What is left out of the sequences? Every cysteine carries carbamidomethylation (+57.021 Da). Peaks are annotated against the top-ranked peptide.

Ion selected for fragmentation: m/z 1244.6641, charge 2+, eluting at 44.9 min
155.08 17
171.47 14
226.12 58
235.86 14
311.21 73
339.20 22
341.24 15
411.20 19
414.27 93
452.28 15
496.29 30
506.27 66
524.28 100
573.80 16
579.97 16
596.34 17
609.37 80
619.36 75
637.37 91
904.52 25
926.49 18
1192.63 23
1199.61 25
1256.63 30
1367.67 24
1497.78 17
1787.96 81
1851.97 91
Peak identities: y4 at 414.27, y11 at 1199.61, y12 +G at 1256.63, y14 +IQ at 1497.78, y18 at 1851.97, y18++ at 926.49, b2 +GP at 155.08, b3 +A at 226.12, b4 +I at 339.20, b7 +GGA at 524.28, b8 +L at 637.37, b11 +PGI at 904.52, y12-CH4SO at 1192.63, y13-NH3 at 1367.67, y18-CH4SO at 1787.96, b7-H2O at 506.27, b8-H2O at 619.36, a4 at 311.21, a7 at 496.29, a8 at 609.37, PGISIQ internal at 596.34
Peptide call: GPAIGGALPGISIQGPEGNLQM(ox)PGIK, probability 0.90
Monoisotopic mass: 2487.3155 Da
Mass error: -0.8 ppm
Matched intensity: 91%
From protein: AHNAK nucleoprotein (Ahnak, E9Q616)
Protein positions: 5253-5278
Residues whose order the peaks leave open: G1-P2, G5-A7, P9-I11, I13-Q14, P16-M22, P23-K26

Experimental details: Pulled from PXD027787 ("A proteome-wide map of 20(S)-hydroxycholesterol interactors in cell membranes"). The material is from Mus musculus. Recorded for this sample: strain: NIH3T3; material: cell lysate; extract: biotinylated 20(S)-hydroxycholesterol probe pulldown. The digest was prepared with trypsin. The fragmentation method was HCD.